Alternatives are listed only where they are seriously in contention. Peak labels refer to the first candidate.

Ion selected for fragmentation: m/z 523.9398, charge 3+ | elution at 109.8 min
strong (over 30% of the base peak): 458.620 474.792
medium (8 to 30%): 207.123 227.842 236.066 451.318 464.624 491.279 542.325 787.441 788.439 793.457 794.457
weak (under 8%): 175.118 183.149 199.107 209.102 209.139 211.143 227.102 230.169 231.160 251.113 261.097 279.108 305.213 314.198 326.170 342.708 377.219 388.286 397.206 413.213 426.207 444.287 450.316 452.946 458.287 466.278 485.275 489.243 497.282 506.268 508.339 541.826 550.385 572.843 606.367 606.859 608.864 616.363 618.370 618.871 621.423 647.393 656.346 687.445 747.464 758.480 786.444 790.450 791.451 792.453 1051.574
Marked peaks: 451.318 -> y1 +K[+304.2071] | 508.339 -> y2 +G | 621.423 -> y3 +L | 231.160 -> b1++ +[+304.2071]-R | 747.464 -> y5-H3PO4 | 314.198 -> b3-H3PO4++ | 342.708 -> b4-H3PO4++ | 426.207 -> b5-H3PO4++ | 491.279 -> precursor-H3PO4+++ | 305.213 -> cleaved tag
Leading candidate: [+304.2071]-RPS[+79.9663]GS[+79.9663]LGK[+304.2071]
Estimated confidence: 0.90
Close rivals: nothing close
Formula: C49[13C]14H112N14[15N]4O23P2; Calculated mass: 1568.7974 Da; Intensity explained: 13%; Backbone bonds with an ion: 4 of 7; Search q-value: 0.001; Taxon: Homo sapiens; Order not shown by the fragments: P2-S5

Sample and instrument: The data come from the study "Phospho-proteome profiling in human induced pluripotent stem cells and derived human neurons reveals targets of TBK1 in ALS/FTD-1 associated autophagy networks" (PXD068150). Sample source (organism): Homo sapiens. Conditions of this sample: method: TMTpro 18-plex, Orbitrap HCD MS2. Digestion enzyme: trypsin. These are HCD spectra.